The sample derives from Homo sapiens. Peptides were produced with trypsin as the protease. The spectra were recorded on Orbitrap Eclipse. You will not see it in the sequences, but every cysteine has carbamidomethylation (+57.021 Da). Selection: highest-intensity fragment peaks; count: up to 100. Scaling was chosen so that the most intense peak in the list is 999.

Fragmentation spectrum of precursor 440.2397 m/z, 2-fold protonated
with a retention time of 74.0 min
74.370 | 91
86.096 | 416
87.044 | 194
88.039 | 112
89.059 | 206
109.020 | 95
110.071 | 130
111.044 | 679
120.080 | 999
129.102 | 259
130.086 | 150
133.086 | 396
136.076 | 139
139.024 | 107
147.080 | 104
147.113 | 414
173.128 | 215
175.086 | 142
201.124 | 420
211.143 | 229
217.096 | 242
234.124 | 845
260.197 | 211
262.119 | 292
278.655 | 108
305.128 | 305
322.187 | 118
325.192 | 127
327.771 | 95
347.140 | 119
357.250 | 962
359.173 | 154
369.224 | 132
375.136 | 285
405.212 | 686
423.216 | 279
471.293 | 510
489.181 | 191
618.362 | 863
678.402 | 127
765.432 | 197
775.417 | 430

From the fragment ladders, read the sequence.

Neutral mass 878.465 Da (precursor m/z 440.2397, 2+).

y ladder as read from the C-terminus, with water plus a proton (19.018) as the base:
y1 147.113: +128.095 = K
y2 260.197: +113.084 = L/I
y3 357.250: +97.053 = P
y4 471.293: +114.043 = N
y5 618.362: +147.069 = F
y6 765.432: +147.070 = F
Taking the last y ion from MH+ leaves 114.04 = N

Match = NFFNPLK, mass (calc.) = 878.465 Da. The steps do not tell L from I, so the letters chosen there are not shown by the ladders.

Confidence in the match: very high, 99%
Peak assignments: imm L/I = 86.10, imm F = 120.08, y1-H2O = 129.10, y1-NH3 = 130.09, y1 = 147.11, internal PL = 211.14, a2 = 234.12, y2 = 260.20, b2 = 262.12, y3 = 357.25, internal FNP = 359.17, y4 = 471.29, y5 = 618.36, y6 = 765.43